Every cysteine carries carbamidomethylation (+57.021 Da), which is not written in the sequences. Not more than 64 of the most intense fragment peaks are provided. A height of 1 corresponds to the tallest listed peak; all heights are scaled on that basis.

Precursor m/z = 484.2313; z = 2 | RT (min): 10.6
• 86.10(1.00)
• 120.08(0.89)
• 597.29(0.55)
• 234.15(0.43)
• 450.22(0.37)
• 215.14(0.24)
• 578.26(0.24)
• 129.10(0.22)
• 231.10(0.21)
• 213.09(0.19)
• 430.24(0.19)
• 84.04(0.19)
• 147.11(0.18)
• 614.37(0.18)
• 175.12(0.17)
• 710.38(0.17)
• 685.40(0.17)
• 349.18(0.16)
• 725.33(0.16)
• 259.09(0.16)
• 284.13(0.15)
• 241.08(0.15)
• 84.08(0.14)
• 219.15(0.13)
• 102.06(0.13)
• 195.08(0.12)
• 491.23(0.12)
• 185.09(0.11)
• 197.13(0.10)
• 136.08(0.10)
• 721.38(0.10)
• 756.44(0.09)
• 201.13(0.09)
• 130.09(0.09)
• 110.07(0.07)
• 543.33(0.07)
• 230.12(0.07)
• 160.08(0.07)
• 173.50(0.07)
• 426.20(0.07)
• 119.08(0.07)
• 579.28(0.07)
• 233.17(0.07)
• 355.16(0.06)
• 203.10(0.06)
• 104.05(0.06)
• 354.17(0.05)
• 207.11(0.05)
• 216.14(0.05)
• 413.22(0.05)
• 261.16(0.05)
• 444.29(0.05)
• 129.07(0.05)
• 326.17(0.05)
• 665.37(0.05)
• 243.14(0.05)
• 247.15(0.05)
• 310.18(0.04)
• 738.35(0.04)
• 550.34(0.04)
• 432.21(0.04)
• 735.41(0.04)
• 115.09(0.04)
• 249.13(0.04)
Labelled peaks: 175.12 y1+; 491.23 y4+; 578.26 y5+; 725.33 y6+; 243.14 b2+; 102.06 a1+; 215.14 a2+; 84.04 E-H2O immonium; 86.10 L/I immonium; 120.08 F immonium
Rank 1: ELFSSNDR - probable, 95%
PTMs: none | Elemental formula: C40H62N12O16 | Precursor mass error: +7.6 ppm | Matched intensity: 34% | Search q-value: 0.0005 | Measured neutral mass: 966.448 Da | Order taken from the database: E1-L2, S5-D7

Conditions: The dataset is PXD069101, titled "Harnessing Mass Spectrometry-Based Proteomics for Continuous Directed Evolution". Material from Saccharomyces cerevisiae was analysed. The sample: method: nano C18 LC, Orbitrap Fusion DDA, label-free. Cleavage enzyme: trypsin. Ions fragmented via HCD.